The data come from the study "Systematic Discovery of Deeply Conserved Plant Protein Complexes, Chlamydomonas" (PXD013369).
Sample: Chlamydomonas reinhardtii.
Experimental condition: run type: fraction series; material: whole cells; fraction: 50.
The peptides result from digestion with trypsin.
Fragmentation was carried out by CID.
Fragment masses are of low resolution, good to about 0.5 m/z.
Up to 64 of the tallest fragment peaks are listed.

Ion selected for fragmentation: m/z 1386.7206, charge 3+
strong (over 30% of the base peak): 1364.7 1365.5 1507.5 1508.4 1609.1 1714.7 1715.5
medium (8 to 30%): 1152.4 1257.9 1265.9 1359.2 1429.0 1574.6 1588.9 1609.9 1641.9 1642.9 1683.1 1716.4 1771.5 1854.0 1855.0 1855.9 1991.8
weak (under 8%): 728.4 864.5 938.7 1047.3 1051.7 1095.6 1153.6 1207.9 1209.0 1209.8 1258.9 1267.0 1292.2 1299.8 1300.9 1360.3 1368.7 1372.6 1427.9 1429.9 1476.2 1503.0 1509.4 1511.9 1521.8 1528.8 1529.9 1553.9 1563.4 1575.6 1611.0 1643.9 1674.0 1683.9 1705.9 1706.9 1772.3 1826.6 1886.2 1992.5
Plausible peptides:
1) KGSITQLPILTM[Oxidation]PN[Deamidated]DDITHPIPDLTGYITEGQIYIDR with an M+2 precursor | 70%
2) KGSITQLPILTM[Oxidation]PNDDITHPIPDLTGYITEGQIYIDR with an M+3 precursor | 20%
Protein's organism: Chlamydomonas reinhardtii
Ions assigned, assuming the first:
| m/z | ion |
|---|---|
| 728.4 | b7 |
| 864.5 | y7 |
| 938.7 | b9 |
| 1047.3 | b19++ |
| 1051.7 | b10 |
| 1095.6 | b20++ |
| 1152.4 | b21++ |
| 1257.9 | y33+++ or b23++ |
| 1265.9 | y22++ |
| 1299.8 | b12 |
| 1365.5 | b25++ |
| 1429.0 | y25++ |
| 1503.0 | y26++ |
| 1511.9 | b14 |
| 1528.8 | y13 |
| 1529.9 | y13 isotope |
| 1641.9 | y14 |
| 1642.9 | y14 isotope |
| 1705.9 | y30-H2O++ |
| 1714.7 | y30++ |
| 1771.5 | y31++ |
| 1854.0 | y16 |
| 1855.0 | b17 |
| 1855.9 | b17 isotope |
| 1886.2 | y33++ |
| 1991.8 | b36++ |